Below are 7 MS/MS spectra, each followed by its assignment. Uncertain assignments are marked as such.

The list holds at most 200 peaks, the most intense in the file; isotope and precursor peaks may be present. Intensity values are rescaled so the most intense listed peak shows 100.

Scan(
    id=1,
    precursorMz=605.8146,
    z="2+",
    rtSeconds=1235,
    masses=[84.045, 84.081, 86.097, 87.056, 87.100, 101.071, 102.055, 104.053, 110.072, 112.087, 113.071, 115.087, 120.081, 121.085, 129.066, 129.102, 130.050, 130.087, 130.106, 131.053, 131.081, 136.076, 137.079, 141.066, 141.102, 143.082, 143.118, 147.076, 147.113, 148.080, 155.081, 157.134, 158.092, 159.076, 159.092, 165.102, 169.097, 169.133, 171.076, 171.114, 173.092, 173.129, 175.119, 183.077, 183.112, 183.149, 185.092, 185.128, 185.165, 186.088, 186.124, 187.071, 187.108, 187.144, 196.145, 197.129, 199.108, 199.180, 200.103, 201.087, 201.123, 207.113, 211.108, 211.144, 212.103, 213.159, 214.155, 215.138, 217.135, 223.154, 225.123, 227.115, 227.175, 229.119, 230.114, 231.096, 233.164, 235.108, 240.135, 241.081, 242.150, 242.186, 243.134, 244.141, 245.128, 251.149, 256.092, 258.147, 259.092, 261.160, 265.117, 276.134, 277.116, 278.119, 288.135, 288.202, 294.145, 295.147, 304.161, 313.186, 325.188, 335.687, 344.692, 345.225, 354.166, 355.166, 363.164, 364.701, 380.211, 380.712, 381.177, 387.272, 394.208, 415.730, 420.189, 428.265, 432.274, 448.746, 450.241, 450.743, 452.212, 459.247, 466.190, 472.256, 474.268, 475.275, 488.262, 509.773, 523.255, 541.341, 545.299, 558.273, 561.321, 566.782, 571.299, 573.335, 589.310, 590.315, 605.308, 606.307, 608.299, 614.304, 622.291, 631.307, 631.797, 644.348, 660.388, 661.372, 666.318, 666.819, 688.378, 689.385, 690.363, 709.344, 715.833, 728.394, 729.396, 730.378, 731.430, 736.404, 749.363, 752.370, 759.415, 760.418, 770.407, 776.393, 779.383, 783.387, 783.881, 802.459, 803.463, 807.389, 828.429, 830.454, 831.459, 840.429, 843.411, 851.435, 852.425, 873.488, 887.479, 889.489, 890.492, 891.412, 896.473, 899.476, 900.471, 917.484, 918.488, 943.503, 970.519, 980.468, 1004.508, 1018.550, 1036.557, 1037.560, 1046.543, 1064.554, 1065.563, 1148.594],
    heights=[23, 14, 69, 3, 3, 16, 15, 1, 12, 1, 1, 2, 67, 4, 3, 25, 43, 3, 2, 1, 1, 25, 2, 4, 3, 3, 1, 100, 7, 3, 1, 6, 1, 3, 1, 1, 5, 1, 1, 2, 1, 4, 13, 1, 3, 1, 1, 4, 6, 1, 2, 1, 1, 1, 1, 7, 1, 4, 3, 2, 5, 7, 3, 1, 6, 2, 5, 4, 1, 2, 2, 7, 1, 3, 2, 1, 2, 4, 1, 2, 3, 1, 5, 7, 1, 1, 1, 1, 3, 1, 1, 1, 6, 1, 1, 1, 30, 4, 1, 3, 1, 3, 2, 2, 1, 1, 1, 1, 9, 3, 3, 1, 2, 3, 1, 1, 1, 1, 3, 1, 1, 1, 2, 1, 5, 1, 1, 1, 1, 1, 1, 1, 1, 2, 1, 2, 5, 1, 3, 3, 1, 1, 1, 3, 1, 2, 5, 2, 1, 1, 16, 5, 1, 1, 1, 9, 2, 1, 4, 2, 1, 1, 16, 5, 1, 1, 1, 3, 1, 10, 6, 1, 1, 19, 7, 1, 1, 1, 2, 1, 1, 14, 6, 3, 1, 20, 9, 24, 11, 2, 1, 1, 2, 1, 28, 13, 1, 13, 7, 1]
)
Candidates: {"SRPFTVAASFQ": 0.99}
Modifications: none; Elemental formula: C55H83N15O16; Calculated mass: 1209.6142 Da; Explained intensity: 60%; Bond coverage: 8 of 10
Ion assignments: Q-NH3 immonium (84.045); Q immonium (101.071); R-NH3 immonium (112.087); int. AA-CO (115.087); F immonium (120.081); F immonium isotope (121.085); y1-H2O (129.066); y1-NH3 (130.050); y1-NH3 isotope (131.053); int. AS-CO (131.081); int. AS-H2O (141.066); int. AA (143.082); int. VA-CO (143.118); y1 (147.076); y1 isotope (148.080); int. AS (159.076); int. VA (171.114); int. TV-CO (173.129); int. TV-H2O (183.112); int. TV (201.123); int. SF-CO (207.113); int. AAS-H2O (212.103); int. PF-CO (217.135); b2-NH3 (227.115); int. AAS (230.114); int. SF (235.108); int. VAA (242.150); b2 (244.141); int. PF (245.128); y2-H2O (276.134); y2-NH3 (277.116); y2-NH3 isotope (278.119); y2 (294.145); y2 isotope (295.147); b6-H2O²⁺ (335.687); b6²⁺ (344.692); y3-H2O (363.164); b7²⁺ (380.211); b7²⁺ isotope (380.712); y3 (381.177); b8²⁺ (415.730); b9-H2O²⁺ (450.241); b9-H2O²⁺ isotope (450.743); y4 (452.212); b9²⁺ (459.247); b4 (488.262); y5 (523.255); b5-H2O (571.299); b5 (589.310); b5 isotope (590.315); a6 (660.388); b6 (688.378); b6 isotope (689.385); b7 (759.415); b7 isotope (760.418); a8 (802.459); a8 isotope (803.463); b8 (830.454); b8 isotope (831.459); y8-H2O (852.425); a9 (889.489); a9 isotope (890.492); b9-H2O (899.476); b9 (917.484); b9 isotope (918.488); a10 (1036.557); a10 isotope (1037.560); b10-H2O (1046.543); b10 (1064.554); b10 isotope (1065.563)

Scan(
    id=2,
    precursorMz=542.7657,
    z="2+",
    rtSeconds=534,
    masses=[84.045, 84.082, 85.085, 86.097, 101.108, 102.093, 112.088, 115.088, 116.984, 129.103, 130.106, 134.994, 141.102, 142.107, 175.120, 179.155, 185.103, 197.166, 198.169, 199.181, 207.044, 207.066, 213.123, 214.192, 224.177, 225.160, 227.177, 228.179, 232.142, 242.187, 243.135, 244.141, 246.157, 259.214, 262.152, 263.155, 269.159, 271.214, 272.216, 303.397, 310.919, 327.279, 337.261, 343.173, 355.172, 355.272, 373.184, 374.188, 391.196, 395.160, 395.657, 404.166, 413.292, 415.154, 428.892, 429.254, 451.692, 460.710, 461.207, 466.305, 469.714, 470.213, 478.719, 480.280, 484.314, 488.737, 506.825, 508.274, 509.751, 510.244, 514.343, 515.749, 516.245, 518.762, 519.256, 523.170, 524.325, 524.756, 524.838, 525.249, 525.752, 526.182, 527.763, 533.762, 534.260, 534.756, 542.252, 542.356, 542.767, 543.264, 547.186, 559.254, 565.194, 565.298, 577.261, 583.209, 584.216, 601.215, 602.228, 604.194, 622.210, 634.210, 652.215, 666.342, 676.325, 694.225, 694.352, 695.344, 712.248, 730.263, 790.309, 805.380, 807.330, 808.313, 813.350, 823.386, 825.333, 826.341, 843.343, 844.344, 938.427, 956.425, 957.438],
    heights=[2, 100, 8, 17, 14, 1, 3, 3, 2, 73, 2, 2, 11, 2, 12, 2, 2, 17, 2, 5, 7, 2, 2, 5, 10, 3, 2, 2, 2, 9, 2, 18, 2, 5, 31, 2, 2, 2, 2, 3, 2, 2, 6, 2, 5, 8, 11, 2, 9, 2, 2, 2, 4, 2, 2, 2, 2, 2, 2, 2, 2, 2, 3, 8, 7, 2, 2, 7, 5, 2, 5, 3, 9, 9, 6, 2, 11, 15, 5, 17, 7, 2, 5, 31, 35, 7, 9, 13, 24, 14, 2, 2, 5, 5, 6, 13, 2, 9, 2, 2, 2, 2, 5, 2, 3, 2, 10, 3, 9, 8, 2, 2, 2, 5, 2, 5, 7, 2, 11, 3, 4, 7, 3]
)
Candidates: {"KLLEGEESR with an aluminium ion in place of three protons (+23.958 Da); the site is not settled": 0.90}
Ion assignments: E-H2O immonium (84.045); K-NH3 immonium (84.082); K-NH3 immonium isotope (85.085); L/I immonium (86.097); a1 (101.108); R-NH3 immonium (112.088); y1 (175.120); a2 (214.192); b2-H2O (224.177); b2-NH3 (225.160); b2 (242.187); y2-H2O (244.141); y2 (262.152); y2 isotope (263.155); a3 (327.279); b3-H2O (337.261); b3 (355.272); y3-H2O (373.184); y3-H2O isotope (374.188); y3 (391.196); y8-H2O²⁺ (469.714); y8-H2O²⁺ isotope (470.213); y8²⁺ (478.719); a4 (480.280); b4 (508.274); precursor-H2O²⁺ (533.762); precursor-H2O²⁺ isotope (534.260); precursor-H2O²⁺ 2nd isotope (534.756); precursor²⁺ (542.767); precursor²⁺ isotope (543.264); y5-H2O (559.254); b5 (565.298); y5 (577.261); b6-H2O (676.325); y6-H2O (712.248); y6 (730.263); b7 (823.386); y7-H2O (825.333); y7-H2O isotope (826.341); y7 (843.343); y7 isotope (844.344); y8-H2O (938.427); y8 (956.425)

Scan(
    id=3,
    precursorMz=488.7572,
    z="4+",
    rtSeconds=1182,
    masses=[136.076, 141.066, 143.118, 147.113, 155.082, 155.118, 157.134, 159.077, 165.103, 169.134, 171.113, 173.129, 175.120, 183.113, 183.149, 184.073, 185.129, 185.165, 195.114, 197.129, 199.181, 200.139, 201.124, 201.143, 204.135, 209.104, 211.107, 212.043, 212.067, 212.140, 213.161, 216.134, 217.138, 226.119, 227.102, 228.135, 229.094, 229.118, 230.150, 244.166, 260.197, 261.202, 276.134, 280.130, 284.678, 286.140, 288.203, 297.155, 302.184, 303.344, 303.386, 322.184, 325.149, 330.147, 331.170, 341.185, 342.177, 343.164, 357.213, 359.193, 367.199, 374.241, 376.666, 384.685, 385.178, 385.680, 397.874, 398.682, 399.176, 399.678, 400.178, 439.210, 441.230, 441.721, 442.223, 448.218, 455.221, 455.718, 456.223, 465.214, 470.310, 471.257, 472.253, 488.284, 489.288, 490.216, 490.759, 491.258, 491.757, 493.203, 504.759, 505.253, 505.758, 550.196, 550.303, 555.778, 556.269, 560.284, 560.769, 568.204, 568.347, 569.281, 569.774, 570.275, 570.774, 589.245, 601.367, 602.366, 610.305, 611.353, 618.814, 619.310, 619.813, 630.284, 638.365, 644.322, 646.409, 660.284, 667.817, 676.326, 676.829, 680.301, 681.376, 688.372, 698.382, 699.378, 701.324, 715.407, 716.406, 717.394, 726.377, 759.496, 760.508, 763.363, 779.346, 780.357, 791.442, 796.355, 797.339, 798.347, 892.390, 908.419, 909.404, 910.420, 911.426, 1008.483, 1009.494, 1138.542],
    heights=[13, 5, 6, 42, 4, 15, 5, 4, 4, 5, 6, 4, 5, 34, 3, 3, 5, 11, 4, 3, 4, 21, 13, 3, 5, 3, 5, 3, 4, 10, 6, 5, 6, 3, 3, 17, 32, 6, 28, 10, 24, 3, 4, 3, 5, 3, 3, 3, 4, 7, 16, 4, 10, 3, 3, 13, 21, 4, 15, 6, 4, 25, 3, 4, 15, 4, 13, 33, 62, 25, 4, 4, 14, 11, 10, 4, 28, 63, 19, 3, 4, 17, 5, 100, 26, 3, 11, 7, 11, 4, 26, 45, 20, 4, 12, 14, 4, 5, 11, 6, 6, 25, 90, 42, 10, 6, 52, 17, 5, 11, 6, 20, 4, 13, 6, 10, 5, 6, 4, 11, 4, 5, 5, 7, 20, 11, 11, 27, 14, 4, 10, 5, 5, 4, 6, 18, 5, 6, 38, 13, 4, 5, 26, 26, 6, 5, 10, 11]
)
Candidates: {"TKEN(deam)DAHLVEVNLNNIK": 0.95}
Modifications: deamidation on N4; Elemental formula: C83H138N24O30; Calculated mass: 1951.0011 Da; Explained intensity: 55%; Bond coverage: 13 of 16
Ion assignments: y1 (147.113); int. LV-CO (185.165); int. NL-CO (200.139); int. VE-CO (201.124); int. NL-CO isotope (201.143); int. AH (209.104); int. VE-H2O (211.107); b2-H2O (212.140); int. LV (213.161); int. NL (228.135); int. NN (229.094); int. VE (229.118); b2 (230.150); y2 (260.197); y2 isotope (261.202); int. EVN-H2O (325.149); b3-H2O (341.185); int. NLN (342.177); int. EVN (343.164); y3-NH3 (357.213); b3 (359.193); y3 (374.241); b7²⁺ (399.176); b7²⁺ isotope (399.678); b7²⁺ 2nd isotope (400.178); b8²⁺ (455.718); int. NLNN (456.223); y4-NH3 (471.257); b9²⁺ (505.253); b9²⁺ isotope (505.758); b10-H2O²⁺ (560.769); b10²⁺ (569.774); b10²⁺ isotope (570.275); b10²⁺ 2nd isotope (570.774); b5 (589.245); y5 (601.367); y5 isotope (602.366); b11-H2O²⁺ (610.305); b11²⁺ (619.310); b11²⁺ isotope (619.813); y11-NH3²⁺ (638.365); b6 (660.284); b12-NH3²⁺ (667.817); b12²⁺ (676.326); b12²⁺ isotope (676.829); y6-NH3 (698.382); y6 (715.407); y6 isotope (716.406); b7 (797.339); b7 isotope (798.347); b8 (910.420); b8 isotope (911.426); b9 (1009.494); b10 (1138.542)

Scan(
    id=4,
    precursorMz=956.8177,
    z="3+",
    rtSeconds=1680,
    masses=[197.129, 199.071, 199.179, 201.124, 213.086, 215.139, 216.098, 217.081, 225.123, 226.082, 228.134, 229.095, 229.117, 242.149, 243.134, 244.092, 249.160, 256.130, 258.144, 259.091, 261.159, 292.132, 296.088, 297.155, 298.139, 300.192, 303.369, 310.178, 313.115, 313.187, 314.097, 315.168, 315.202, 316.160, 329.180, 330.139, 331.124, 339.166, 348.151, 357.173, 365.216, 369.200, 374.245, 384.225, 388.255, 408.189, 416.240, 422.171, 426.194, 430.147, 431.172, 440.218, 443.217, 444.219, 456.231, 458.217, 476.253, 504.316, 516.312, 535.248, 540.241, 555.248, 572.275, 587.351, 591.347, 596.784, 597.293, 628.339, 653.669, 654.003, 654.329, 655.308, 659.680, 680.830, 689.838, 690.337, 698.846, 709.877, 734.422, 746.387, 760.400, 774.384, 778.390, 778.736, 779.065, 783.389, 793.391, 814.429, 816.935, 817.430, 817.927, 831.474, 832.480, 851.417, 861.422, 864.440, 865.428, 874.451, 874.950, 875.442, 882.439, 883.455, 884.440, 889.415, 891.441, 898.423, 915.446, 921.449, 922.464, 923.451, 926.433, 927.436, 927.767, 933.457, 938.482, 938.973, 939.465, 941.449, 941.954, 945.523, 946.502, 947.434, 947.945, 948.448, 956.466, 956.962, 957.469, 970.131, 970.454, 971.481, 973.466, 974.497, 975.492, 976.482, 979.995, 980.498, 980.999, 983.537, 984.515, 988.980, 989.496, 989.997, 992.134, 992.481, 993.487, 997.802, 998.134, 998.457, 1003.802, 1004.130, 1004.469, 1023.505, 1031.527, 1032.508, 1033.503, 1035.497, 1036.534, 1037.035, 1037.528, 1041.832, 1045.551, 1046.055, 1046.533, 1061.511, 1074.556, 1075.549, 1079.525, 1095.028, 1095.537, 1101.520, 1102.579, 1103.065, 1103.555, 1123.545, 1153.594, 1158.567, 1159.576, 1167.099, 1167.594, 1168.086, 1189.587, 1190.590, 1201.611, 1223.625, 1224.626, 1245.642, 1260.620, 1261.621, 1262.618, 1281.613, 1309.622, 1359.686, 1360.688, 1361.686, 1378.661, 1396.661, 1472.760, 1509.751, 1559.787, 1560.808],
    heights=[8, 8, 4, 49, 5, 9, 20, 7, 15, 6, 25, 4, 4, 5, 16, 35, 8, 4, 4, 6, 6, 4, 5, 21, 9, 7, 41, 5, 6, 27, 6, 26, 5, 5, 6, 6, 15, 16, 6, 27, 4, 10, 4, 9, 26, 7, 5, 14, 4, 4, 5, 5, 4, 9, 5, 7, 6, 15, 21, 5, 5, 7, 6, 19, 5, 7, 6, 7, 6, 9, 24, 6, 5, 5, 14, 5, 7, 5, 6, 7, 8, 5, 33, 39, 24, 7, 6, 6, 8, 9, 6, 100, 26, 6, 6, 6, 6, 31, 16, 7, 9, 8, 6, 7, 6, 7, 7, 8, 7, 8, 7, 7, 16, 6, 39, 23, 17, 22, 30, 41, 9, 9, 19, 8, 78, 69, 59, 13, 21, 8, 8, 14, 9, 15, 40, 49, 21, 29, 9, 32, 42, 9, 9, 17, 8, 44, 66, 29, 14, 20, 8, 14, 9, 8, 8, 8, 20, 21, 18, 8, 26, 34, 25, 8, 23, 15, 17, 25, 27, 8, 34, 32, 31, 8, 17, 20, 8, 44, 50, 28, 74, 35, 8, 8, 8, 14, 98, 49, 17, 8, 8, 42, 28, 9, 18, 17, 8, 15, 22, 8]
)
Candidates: {"LYKVSN(deam)GAGTMSVSLVADENPFAQGALK": 0.90}
Modifications: deamidation on N6; Elemental formula: C126H202N32O42S; Calculated mass: 2867.4375 Da; Explained intensity: 28%; Bond coverage: 16 of 27
Ion assignments: int. GAL (242.149); int. N(deam)GA (244.092); a2 (249.160); int. VSL (300.192); int. KVS (315.202); int. SN(deam)GA (331.124); y4 (388.255); y8²⁺ (416.240); b4 (504.316); y5 (516.312); y6 (587.351); b5 (591.347); b12-H2O²⁺ (596.784); b14-H2O²⁺ (689.838); b14-H2O²⁺ isotope (690.337); b14²⁺ (698.846); y7 (734.422); b15-H2O²⁺ (746.387); y8-NH3 (814.429); y8 (831.474); y8 isotope (832.480); y17-H2O²⁺ (864.440); b9 (891.441); y9 (945.523); b10-H2O (974.497); b10-H2O isotope (975.492); y19²⁺ (989.496); y19²⁺ isotope (989.997); y10 (1074.556); b11 (1123.545); y11 (1189.587); y11 isotope (1190.590); y12 (1260.620); y12 isotope (1261.621); y12 2nd isotope (1262.618); b13 (1309.622); y13 (1359.686); y13 isotope (1360.688); y13 2nd isotope (1361.686); b14-H2O (1378.661); b14 (1396.661); y14 (1472.760); b15 (1509.751); y15 (1559.787)

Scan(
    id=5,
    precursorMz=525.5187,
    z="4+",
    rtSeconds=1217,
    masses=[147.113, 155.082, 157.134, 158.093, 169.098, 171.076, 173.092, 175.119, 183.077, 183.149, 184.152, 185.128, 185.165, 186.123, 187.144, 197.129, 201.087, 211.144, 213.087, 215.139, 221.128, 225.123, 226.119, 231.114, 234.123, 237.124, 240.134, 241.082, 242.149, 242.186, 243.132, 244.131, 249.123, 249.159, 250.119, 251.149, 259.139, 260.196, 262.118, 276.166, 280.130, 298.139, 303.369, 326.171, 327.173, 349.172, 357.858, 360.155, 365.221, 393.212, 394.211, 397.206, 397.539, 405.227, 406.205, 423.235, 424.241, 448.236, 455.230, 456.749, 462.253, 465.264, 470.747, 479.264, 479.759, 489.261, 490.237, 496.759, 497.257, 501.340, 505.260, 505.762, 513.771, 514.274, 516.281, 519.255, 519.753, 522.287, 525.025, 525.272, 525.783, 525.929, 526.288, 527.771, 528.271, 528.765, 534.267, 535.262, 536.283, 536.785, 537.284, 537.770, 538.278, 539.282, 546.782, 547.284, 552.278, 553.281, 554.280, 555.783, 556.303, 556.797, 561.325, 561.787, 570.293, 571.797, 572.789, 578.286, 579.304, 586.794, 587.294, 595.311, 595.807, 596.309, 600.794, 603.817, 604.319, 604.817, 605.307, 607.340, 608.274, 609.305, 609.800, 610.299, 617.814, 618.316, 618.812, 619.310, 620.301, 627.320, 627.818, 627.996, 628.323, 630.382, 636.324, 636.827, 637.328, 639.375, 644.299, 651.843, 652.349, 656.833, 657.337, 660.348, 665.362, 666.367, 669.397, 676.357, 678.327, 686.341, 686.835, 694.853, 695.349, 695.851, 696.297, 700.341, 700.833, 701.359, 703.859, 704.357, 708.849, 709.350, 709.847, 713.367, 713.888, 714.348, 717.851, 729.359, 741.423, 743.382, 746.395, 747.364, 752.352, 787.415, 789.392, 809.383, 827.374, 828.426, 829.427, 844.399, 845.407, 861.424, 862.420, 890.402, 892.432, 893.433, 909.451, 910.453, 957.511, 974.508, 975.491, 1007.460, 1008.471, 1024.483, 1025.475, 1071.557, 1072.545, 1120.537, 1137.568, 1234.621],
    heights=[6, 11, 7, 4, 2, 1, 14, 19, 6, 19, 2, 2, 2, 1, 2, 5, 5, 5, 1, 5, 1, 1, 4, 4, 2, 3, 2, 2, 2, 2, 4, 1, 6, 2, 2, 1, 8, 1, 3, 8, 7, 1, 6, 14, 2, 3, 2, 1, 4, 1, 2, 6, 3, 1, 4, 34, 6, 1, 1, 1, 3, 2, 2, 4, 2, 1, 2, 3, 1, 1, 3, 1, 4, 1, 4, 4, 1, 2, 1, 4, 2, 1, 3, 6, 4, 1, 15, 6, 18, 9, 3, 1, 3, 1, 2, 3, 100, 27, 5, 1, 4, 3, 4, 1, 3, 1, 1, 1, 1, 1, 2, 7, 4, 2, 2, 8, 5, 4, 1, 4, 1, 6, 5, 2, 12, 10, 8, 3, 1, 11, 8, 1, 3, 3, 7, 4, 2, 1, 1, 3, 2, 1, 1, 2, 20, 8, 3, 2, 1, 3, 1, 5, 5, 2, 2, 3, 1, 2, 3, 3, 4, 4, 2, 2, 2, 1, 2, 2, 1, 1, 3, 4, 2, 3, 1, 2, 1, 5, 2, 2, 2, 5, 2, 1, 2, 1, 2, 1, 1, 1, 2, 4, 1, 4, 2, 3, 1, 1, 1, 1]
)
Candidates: {"EAPIDK(cam)KGNFNYIEFTR": 0.60, "EAPID(cam)KKGNFNYIEFTR": 0.05, "EAPIDKK(cam)GNFNYIEFTR": 0.05, "other": 0.30}
Same sequence; the site is what is uncertain.
Ion assignments (best match): y1-NH3 (158.093); int. AP (169.098); a2 (173.092); y1 (175.119); b2-H2O (183.077); int. PI-CO (183.149); int. PI-CO isotope (184.152); int. KG (186.123); b2 (201.087); int. PI (211.144); int. IE-CO (215.139); int. FT-CO (221.128); int. IE-H2O (225.123); int. FT-H2O (231.114); int. NF-CO (234.123); int. IE (243.132); int. FT (249.123); y2-NH3 (259.139); int. NF (262.118); y2 (276.166); b3-H2O (280.130); b3 (298.139); int. PID (326.171); int. PID isotope (327.173); b4-H2O (393.212); int. APID (397.206); y3-H2O (405.227); y3-NH3 (406.205); y3 (423.235); y3 isotope (424.241); b9-H2O²⁺ (496.759); b9-H2O²⁺ isotope (497.257); y4-H2O (534.267); y4 (552.278); y4 isotope (553.281); y4 2nd isotope (554.280); b10-H2O²⁺ (570.293); b10²⁺ (579.304); b11-H2O²⁺ (627.320); b11-H2O²⁺ isotope (627.818); b11-H2O²⁺ 2nd isotope (628.323); b11²⁺ (636.324); b11²⁺ isotope (636.827); b11²⁺ 2nd isotope (637.328); y16³⁺ (657.337); y5 (665.362); y5 isotope (666.367); y11-NH3²⁺ (686.341); y11²⁺ (694.853); y11²⁺ isotope (695.349); y11²⁺ 2nd isotope (695.851); b12-H2O²⁺ (708.849); b12-H2O²⁺ isotope (709.350); b12-H2O²⁺ 2nd isotope (709.847); b12²⁺ (717.851); y12²⁺ (787.415); y6 (828.426); y6 isotope (829.427)

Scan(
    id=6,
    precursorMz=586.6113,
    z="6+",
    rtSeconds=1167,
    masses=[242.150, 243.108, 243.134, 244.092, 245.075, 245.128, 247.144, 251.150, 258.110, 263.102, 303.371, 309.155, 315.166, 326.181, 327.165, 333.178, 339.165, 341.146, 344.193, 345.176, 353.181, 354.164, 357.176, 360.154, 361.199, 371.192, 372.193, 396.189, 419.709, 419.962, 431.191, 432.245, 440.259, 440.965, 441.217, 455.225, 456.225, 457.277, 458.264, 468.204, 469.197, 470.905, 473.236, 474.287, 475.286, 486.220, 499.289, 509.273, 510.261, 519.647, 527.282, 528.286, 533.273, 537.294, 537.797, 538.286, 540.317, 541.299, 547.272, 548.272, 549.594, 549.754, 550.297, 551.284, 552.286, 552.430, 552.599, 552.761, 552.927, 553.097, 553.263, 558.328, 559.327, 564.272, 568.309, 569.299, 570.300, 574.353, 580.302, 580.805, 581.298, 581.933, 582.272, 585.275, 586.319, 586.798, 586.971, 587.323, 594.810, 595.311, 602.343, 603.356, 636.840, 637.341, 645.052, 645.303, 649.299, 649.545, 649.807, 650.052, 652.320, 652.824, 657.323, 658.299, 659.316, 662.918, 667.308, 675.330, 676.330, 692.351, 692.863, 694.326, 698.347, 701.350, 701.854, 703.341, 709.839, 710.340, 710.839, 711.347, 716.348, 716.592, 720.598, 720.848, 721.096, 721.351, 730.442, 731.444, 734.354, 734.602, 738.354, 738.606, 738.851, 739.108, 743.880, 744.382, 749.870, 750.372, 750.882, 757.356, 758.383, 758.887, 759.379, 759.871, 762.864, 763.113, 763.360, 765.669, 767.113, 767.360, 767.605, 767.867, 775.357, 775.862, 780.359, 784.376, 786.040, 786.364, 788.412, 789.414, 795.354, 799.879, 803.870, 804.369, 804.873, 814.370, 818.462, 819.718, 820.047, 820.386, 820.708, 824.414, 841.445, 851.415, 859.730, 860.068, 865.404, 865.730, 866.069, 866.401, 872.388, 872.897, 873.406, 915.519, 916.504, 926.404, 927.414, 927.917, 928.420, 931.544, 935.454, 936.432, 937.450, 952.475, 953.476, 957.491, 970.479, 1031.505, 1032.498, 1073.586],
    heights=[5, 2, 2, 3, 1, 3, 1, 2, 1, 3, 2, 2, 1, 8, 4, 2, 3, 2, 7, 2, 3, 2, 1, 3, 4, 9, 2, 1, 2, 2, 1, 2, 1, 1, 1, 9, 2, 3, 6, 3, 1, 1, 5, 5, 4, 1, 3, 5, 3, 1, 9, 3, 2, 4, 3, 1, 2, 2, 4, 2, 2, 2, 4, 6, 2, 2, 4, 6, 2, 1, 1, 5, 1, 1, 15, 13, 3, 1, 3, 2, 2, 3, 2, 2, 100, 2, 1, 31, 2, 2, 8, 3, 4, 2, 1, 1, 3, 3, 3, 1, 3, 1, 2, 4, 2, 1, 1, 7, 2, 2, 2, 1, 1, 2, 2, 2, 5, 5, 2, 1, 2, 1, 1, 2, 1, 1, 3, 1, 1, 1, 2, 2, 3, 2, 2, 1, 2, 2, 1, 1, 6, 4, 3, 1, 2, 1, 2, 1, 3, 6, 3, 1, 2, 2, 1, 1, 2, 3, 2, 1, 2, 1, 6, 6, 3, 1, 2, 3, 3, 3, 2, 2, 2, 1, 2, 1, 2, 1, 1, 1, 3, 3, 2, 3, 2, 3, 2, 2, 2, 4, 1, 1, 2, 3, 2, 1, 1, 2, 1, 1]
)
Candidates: {"VPFDAATLHTSTAMAAQ(deam)HGMDDDGRGQKQIWR picked at isotope +2": 0.40, "VPFDAATLHTSTAMAAQHGMDDDGRGQKQIWR picked at isotope +3": 0.35, "VPFDAATLHTSTAMAAQHGMDDDGRGQ(deam)KQIWR picked at isotope +2": 0.05, "other": 0.20}
The extra dalton could be deamidation or an isotope peak.
Ion assignments (best match): b3-H2O (326.181); b3 (344.193); y2 (361.199); b4-H2O (441.217); y7²⁺ (458.264); y3 (474.287); b10²⁺ (527.282); y4 (602.343); precursor⁵⁺ (703.341); y5 (730.442); y5 isotope (731.444); y19³⁺ (734.354); b16-H2O²⁺ (784.376); y22³⁺ (820.708); y7 (915.519); b9 (952.475); b9 isotope (953.476)

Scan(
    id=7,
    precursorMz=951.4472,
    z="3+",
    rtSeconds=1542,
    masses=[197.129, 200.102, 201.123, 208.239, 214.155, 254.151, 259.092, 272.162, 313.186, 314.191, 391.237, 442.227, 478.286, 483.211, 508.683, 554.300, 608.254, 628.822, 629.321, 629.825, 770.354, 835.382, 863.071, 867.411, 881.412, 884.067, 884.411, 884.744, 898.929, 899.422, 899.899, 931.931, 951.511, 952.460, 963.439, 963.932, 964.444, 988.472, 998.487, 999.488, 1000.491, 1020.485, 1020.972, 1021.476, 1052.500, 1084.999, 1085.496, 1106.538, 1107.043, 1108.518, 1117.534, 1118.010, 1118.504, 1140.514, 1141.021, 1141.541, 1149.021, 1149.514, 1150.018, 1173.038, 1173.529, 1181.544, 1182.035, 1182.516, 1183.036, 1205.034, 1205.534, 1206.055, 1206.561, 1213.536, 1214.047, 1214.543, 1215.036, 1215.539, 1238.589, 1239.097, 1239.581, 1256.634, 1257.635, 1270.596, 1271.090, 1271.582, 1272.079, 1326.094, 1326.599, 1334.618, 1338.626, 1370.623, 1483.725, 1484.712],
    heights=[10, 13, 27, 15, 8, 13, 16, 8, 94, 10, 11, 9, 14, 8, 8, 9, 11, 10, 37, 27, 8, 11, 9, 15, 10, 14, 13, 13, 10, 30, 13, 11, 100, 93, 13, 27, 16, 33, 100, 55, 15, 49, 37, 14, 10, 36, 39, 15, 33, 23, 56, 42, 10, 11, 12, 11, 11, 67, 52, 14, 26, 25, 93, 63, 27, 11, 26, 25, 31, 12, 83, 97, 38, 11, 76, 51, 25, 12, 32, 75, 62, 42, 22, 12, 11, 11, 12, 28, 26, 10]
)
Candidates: {"IAQLEEELEEEQSN(deam)M(ox)ELLNDRFR": 0.45, "IAQLEEELEEEQSNM(ox)ELLN(deam)DRFR": 0.25, "IAQLEEELEEEQ(deam)SNM(ox)ELLNDRFR": 0.15, "other": 0.15}
Same sequence; the site is what is uncertain.
Ion assignments (best match): b3 (313.186); b3 isotope (314.191); y3 (478.286); y12²⁺ (770.354); y14-CH4SO²⁺ (867.411); y14²⁺ (899.422); y15-CH4SO²⁺ (931.931); y15²⁺ (963.932); y16-CH4SO²⁺ (988.472); y16²⁺ (1020.485); y17²⁺ (1084.999); y17²⁺ isotope (1085.496); y18-H2O²⁺ (1140.514); y18-H2O²⁺ isotope (1141.021); y18²⁺ (1149.514); y18²⁺ isotope (1150.018); y19-CH4SO²⁺ (1182.035); y19-H2O²⁺ (1205.034); y19-NH3²⁺ (1205.534); y19²⁺ (1214.047); y19²⁺ isotope (1214.543); y19²⁺ 2nd isotope (1215.036); y19²⁺ 3rd isotope (1215.539); y20-CH4SO²⁺ (1238.589); y20-CH4SO²⁺ isotope (1239.097); y20²⁺ (1270.596); y20²⁺ isotope (1271.090); y20²⁺ 2nd isotope (1271.582); y20²⁺ 3rd isotope (1272.079); y21-NH3²⁺ (1326.094); y21-NH3²⁺ isotope (1326.599); y21²⁺ (1334.618)

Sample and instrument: This sample is of Homo sapiens origin. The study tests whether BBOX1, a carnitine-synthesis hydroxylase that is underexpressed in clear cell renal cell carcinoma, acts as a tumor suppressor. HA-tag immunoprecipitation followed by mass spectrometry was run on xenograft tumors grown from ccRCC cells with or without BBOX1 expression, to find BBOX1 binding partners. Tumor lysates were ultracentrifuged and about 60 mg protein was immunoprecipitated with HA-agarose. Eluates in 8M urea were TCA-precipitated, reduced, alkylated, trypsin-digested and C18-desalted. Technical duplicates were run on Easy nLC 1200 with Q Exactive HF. Conditions of this sample: material: cell-derived xenograft tumor; extract: HA-agarose immunoprecipitate, tryptic digest. The protein sample was treated with trypsin for digestion. Spectra from Q Exactive HF, fragmentation method HCD.